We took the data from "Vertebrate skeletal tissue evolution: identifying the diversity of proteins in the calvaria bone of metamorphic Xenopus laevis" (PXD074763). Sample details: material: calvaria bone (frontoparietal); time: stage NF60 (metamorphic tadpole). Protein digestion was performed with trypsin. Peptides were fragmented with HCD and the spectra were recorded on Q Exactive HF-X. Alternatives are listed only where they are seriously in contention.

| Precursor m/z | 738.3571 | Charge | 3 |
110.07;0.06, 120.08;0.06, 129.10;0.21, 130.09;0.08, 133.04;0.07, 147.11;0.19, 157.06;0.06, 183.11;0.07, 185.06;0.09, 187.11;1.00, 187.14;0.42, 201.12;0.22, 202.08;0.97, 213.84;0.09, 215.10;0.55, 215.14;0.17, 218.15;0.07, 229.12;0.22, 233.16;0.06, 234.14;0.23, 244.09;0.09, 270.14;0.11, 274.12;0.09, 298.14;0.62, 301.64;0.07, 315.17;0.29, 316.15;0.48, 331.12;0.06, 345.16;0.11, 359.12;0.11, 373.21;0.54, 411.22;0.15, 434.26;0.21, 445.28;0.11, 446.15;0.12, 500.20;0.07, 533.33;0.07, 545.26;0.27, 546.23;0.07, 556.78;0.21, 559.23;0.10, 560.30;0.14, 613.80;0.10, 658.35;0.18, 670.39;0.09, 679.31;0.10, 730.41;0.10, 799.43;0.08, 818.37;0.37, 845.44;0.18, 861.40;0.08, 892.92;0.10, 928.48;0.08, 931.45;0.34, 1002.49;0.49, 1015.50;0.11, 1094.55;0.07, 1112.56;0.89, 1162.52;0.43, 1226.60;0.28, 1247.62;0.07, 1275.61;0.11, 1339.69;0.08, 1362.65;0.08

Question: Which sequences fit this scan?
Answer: DVTLSNEDLNPSEEHVSISK [confident, 99%]

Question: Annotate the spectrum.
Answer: 110.07 (immonium H), 129.10 (y1-H2O), 130.09 (y1-NH3), 147.11 (y1), 183.11 (internal-VT-H2O), 187.11 (a2), 187.14 (internal-TL-CO), 201.12 (internal-VT), 215.10 (b2), 215.14 (internal-TL), 229.12 (internal-DL), 234.14 (y2), 244.09 (internal-NE), 298.14 (b3-H2O), 316.15 (b3), 331.12 (internal-SNE), 359.12 (internal-NED), 411.22 (b4-H2O), 434.26 (y4), 446.15 (internal-SNED), 533.33 (y5), 556.78 (y10 2+), 613.80 (y11 2+), 670.39 (y6), 679.31 (internal-PSEEHV), 799.43 (y7), 892.92 (y16 2+), 928.48 (y8), 1015.50 (y9), 1094.55 (y10-H2O), 1112.56 (y10), 1226.60 (y11), 1339.69 (y12)
Probable second peptide in the scan: SNLC(+57.02)ALC(+57.02)IGDPEK, charge 2, m/z 738.84; its peaks: 202.08 (b2), 315.17 (b3), 373.21 (y3), 545.26 (y5), 818.37 (y7), 931.45 (y8), 1002.49 (y9), 1162.52 (y10), 1275.61 (y11)